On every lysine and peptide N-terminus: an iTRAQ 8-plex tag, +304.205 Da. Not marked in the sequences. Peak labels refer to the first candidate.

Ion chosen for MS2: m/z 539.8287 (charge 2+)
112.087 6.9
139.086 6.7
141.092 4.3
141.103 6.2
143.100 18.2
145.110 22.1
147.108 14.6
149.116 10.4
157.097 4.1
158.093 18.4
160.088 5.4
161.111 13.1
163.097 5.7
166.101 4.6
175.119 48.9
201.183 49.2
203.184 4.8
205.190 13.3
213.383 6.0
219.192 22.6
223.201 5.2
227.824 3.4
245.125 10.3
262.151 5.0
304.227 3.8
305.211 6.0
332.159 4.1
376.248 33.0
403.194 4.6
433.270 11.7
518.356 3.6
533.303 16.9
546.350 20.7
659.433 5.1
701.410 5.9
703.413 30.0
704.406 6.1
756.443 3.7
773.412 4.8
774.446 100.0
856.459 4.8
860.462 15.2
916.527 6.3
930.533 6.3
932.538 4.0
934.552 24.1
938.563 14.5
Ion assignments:
- 175.119: y1 +R
- 262.151: y2 +S
- 533.303: y5 +IAS
- 703.413: y7 +GI
- 376.248: b1 +A
- 433.270: b2 +G
- 546.350: b3 +I
- 659.433: b4 +I
- 158.093: y1-NH3
- 245.125: y2-NH3
- 332.159: y3-NH3
- 403.194: y4-NH3
- 518.356: a3
- 112.087: imm. R-NH3
- 305.211: whole tag
Putative peptide: AGIIASSR
Reliability: secure
Next best: nothing close
PTMs: only the fixed ones; Formula: C39[13C]7H83N14[15N]O14; Monoisotopic mass: 1077.6449 Da; Precursor mass error: -1.9 ppm; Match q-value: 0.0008; Neutral mass: 1077.643 Da; Order taken from the database: A5-S6

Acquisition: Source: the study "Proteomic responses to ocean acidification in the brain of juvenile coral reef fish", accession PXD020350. Sample from Acanthochromis polyacanthus. The sample: material: whole brain; time: juvenile, 5 weeks old; extract: protein, tryptic peptides, SCX fractionated; mixed channels: control and elevated CO2 (short-term, long-term, inter-generational) for sensitive and tolerant parental phenotypes. Digestion: trypsin. The measurements were made on Q Exactive HF.